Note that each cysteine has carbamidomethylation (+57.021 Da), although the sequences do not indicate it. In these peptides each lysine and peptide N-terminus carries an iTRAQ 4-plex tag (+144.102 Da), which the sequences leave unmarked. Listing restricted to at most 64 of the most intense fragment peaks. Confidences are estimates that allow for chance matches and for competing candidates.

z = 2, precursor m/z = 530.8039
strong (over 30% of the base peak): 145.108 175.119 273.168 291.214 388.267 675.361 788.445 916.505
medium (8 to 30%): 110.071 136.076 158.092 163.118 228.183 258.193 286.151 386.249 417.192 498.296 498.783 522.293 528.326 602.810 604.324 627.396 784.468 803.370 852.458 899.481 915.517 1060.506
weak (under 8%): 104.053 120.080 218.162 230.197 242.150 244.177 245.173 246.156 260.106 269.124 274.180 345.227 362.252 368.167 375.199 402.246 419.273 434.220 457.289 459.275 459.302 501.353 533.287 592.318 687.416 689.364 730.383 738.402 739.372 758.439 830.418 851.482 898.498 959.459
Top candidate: QIAAVMQR (99%)
Mods: only the fixed ones
Theoretical neutral mass: 1059.5981 Da
Error: -4.6 ppm
Bonds covered: 7 of 7
From protein: Aspartate aminotransferase, cytoplasmic (Got1, P05201)
Location: 208-215
Measured neutral mass: 1059.593 Da
Order taken from the database: none
Assignments: 175.119 [y1], 434.220 [y3], 533.287 [y4], 604.324 [y5], 675.361 [y6], 788.445 [y7], 273.168 [b1], 386.249 [b2], 457.289 [b3], 528.326 [b4], 627.396 [b5], 758.439 [b6], 158.092 [y1-17], 286.151 [y2-17], 417.192 [y3-17], 245.173 [a1], 522.293 [parent-17(2+)], 242.150 [int. AAV], 104.053 [imm M], 145.108 [intact tag]

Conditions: The sample under study is from Mus musculus. Conditions of this sample: material: sperm; itraq mix: Cmtm4 knockout and wild type. Protein digestion was performed with trypsin. Instrument | Q Exactive.